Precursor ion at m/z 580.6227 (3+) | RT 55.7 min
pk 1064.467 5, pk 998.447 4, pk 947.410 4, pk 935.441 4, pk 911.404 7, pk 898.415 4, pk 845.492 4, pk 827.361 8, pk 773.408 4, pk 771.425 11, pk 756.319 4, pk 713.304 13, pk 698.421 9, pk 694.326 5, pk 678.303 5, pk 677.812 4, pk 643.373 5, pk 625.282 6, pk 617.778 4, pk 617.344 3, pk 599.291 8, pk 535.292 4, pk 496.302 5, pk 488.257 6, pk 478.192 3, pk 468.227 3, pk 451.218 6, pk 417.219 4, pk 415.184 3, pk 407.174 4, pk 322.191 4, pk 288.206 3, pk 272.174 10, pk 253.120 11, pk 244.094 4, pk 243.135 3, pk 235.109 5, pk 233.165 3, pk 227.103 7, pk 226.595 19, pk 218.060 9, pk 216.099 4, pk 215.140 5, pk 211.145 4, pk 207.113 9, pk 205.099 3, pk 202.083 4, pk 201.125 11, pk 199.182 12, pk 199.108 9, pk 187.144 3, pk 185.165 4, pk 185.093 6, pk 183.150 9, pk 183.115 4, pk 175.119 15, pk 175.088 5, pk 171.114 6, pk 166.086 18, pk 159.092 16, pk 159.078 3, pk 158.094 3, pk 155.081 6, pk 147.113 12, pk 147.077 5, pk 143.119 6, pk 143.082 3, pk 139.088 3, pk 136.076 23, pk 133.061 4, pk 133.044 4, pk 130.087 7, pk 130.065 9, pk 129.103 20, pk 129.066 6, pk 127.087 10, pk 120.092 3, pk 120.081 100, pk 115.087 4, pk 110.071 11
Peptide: [-17.0265]-QASHAFMAAAGAFAHLR 0.99
Modifications: cyclisation to pyroglutamate on the N-terminus | Calculated mass: 1738.8362 Da | Matched intensity: 30% | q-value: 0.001 | Source protein: Vacuolar-sorting protein BRO1 (BRO1, F4HXZ1) | Measured neutral mass: 1738.846 Da
What each peak is: imm(H) at 110.071, imm(F) at 120.081, a2 at 155.081, y1-NH3 at 158.094, y1 at 175.119, y2 at 288.206, y5(2+) at 322.191, b4 at 407.174, y4 at 496.302, b6 at 625.282, y5 at 643.373, b7 at 756.319, y7 at 771.425, b8 at 827.361

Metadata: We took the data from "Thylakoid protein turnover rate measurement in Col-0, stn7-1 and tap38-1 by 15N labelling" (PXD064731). The sample under study is from Arabidopsis thaliana. Experimental condition: strain: Col-0; genotype: wild type; treatment: 15N metabolic labelling. Digestion: trypsin. Instrument: Orbitrap Exploris 240, HCD.